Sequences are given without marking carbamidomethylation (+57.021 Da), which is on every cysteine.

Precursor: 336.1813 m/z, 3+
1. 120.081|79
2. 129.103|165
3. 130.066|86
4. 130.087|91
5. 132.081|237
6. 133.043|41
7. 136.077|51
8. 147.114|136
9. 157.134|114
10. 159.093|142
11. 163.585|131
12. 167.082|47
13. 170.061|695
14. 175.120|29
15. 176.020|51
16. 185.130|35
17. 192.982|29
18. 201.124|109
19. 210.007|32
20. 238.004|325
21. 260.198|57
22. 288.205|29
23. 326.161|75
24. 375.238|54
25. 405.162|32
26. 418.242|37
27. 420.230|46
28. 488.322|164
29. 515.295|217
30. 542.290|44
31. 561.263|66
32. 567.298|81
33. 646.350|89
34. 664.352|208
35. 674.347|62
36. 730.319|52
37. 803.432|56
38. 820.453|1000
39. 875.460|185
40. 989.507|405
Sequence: WRPFCLK
Confidence: 99%
Lower-ranked matches: none
Formula: C48H71N13O9S | Calculated mass: 1005.5218 Da | Share of listed intensity explained: 44% | Bonds covered: 6 of 6 | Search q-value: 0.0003 | Observed mass: 1005.522 Da | Residues the ladder does not order: none
Fragment assignments: F immonium (120.081), y1-H2O (129.103), y1-NH3 (130.087), C(cam) immonium (133.043), y1 (147.114), W immonium (159.093), b2-NH3++ (163.585), y2 (260.198), b2-NH3 (326.161), internal-PFC (405.162), y3 (420.230), internal-RPFC (561.263), y4 (567.298), y5 (664.352), b5-NH3 (730.319), y6-NH3 (803.432), y6 (820.453)

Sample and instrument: This sample is of Homo sapiens origin. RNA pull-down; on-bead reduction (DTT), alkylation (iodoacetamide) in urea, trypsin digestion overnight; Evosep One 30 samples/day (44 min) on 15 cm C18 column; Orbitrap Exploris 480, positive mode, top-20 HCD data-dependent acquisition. For digestion, trypsin was used. Instrument used: Orbitrap Exploris 480. Peaks come from MaxQuant's processed lists, in which most multiply charged fragments are given as 1+.